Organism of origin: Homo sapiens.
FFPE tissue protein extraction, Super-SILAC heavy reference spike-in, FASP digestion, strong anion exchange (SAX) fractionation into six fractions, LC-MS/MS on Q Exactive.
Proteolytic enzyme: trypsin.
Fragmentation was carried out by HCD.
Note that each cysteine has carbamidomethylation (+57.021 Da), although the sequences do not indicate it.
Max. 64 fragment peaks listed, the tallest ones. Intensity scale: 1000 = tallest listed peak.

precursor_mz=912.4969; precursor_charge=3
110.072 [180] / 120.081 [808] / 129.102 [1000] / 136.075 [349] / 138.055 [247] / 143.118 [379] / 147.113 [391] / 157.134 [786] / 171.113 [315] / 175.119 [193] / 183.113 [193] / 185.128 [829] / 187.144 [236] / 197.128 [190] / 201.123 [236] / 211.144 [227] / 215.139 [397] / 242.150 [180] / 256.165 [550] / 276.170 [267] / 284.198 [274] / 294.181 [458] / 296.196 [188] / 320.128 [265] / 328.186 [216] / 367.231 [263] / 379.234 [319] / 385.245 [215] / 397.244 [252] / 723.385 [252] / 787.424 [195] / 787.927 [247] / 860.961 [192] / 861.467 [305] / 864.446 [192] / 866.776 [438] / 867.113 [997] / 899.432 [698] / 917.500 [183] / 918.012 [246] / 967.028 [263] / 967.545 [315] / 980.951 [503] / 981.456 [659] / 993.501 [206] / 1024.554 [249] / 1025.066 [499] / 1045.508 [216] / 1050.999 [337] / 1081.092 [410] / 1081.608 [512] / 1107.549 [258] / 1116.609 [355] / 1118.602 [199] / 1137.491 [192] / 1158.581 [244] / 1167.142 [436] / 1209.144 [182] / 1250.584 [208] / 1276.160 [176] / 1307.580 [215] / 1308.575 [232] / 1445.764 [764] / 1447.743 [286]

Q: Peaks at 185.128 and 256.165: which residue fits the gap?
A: Taking the difference yields 71.037, in agreement with alanine (A), residue mass 71.037.

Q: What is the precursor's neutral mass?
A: In daltons, 2734.469, from (m/z − 1.00728) × 3.

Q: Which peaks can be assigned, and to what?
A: [(129.102, "y1-H2O"), (185.128, "b2"), (120.081, "imm F"), (157.134, "a2"), (1445.764, "y12"), (256.165, "b3"), (294.181, "y2"), (1167.142, "y20 2+"), (1081.092, "y18 2+"), (147.113, "y1"), (1116.609, "y19 2+"), (861.467, "y14 2+ 13C"), (276.170, "y2-H2O"), (320.128, "internal AM[+15.9949]T"), (967.028, "y16 2+"), (723.385, "y12 2+"), (1024.554, "y17 2+"), (787.927, "y13 2+ 13C"), (328.186, "internal LDV"), (993.501, "y8"), (787.424, "y13 2+"), (864.446, "y7"), (860.961, "y14 2+"), (917.500, "y15 2+"), (1276.160, "y22 2+")]

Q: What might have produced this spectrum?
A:
* ALAM[+15.9949]TALDVIFKPELLEGIREDFK [firm]

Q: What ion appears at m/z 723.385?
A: The annotation at m/z 723.385 is y12 2+, which stands for the last 12 residues (PELLEGIREDFK), charge 2+.

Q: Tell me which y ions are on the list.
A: y1, y2, y7, y8, y12, y13, y14, y15, y16, y17, y18, y19, y20 and y22.